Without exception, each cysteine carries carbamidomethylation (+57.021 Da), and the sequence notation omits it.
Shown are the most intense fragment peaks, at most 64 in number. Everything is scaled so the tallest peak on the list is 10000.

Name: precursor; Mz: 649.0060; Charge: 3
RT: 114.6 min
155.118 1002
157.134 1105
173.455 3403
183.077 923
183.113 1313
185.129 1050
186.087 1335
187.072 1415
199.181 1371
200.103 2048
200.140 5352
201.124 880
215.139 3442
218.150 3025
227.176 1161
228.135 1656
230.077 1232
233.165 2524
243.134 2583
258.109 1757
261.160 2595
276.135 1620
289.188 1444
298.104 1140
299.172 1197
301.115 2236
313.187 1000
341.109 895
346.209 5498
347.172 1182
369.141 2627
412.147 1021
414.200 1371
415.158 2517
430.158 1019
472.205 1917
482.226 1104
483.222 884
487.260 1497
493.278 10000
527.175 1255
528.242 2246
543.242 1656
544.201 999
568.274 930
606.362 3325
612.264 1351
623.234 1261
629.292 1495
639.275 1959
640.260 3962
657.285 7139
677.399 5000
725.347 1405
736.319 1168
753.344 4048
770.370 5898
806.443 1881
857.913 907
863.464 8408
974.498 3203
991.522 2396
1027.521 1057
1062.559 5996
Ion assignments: y2 218.150, y3 289.188, y4 346.209, y5 493.278, y6 606.362, y7 677.399, y8 806.443, y9 863.464, y10 991.522, y11 1062.559, b2 243.134, b4 472.205, b5 543.242, b6 657.285, b7 770.370, y2-H2O 200.140, y2-NH3 201.124, y10-NH3 974.498, y10-H2O(2+) 487.260, b6-H2O 639.275, b6-NH3 640.260, b7-NH3 753.344, a2 215.139, a6 629.292, int IA-CO 157.134, int IA 185.129, int AN 186.087, int DA 187.072, int II-CO 199.181, int AQ 200.103, int II 227.176, int NI 228.135, int ND 230.077, int IF-CO 233.165, int GEA 258.109, int IF 261.160, int FGA 276.135, int ANI 299.172, int NDA 301.115, int IAQ 313.187, int FGAA 347.172, int DANI 414.200, int NDAN 415.158, int ENDA 430.158
Putative IDs:
1. IENDANIIAQGEAIFGAAK 0.99
Modified residues: none
Elemental formula: C85H137N23O29
Mass error: +0.5 ppm
Cleavages seen: 15 of 18
Source protein: Glucokinase (HMPREF0397_1096, D5RD11)
Precursor neutral mass: 1943.996 Da
Stretches of unproven order: I1-E2, N3-D4, A18-K19

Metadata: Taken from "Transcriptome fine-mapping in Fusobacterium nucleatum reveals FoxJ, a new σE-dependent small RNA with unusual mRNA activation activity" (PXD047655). The biological material was derived from Fusobacterium nucleatum subsp. nucleatum ATCC 23726. Gel band excision with in-gel trypsin digestion, or reduction/alkylation, acetone precipitation, Lys-C/trypsin digestion of total protein; nanoLC-MS/MS on Orbitrap Fusion ETD with EASY-nLC 1000; MaxQuant label-free quantification. Conditions of this sample: strain: ATCC 23726; material: cells; genome: NZ_CP028109.1. Proteolysis: trypsin. Recorded with HCD fragmentation (instrument: Orbitrap Fusion).